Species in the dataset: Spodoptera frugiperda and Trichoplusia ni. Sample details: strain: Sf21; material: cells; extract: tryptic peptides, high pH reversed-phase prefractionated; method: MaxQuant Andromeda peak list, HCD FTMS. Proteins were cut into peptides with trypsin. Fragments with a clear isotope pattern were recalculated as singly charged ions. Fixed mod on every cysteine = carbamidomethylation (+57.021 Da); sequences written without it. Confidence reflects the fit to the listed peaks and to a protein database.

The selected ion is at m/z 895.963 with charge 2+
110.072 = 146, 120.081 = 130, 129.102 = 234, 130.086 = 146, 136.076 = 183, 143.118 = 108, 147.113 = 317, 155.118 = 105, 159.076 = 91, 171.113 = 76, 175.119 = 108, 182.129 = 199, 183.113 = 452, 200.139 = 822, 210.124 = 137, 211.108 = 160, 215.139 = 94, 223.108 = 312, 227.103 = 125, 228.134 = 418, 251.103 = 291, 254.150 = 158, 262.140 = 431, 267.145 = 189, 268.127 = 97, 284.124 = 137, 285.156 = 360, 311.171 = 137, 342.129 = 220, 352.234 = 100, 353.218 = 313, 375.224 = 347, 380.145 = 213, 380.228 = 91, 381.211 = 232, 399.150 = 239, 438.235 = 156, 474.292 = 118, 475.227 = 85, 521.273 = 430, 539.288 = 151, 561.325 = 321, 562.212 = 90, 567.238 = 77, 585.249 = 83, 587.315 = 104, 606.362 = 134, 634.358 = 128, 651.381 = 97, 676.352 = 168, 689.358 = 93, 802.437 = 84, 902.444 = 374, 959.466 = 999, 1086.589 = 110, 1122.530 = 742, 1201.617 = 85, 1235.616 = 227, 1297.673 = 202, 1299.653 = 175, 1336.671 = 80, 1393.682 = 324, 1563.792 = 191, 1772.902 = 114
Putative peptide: QVGLGTLYGPEDSVIDK
Confidence: very high, 99%
Molecular formula: C79H127N19O28
Share of listed intensity explained: 66%
Residues whose order the peaks leave open: Q1-V2, P10-E11
Fragment assignments: 129.102 [y1-H2O], 130.086 [y1-NH3], 136.076 [Imm-Y], 143.118 [int. GL-CO], 147.113 [y1], 159.076 [int. GT], 171.113 [int. GL], 200.139 [a2], 210.124 [b2-H2O], 211.108 [b2-NH3], 215.139 [int. TL], 227.103 [int. PE], 228.134 [b2], 262.140 [y2], 267.145 [b3-H2O], 268.127 [b3-NH3], 284.124 [int. GPE], 285.156 [b3], 342.129 [int. PED], 375.224 [y3], 380.228 [b4-H2O], 381.211 [b4-NH3], 399.150 [int. GPED], 438.235 [b5-NH3], 474.292 [y4], 539.288 [b6-NH3], 561.325 [y5], 651.381 [b7-H2O], 676.352 [y6], 902.444 [y8], 959.466 [y9], 1122.530 [y10], 1235.616 [y11], 1336.671 [y12], 1393.682 [y13], 1563.792 [y15]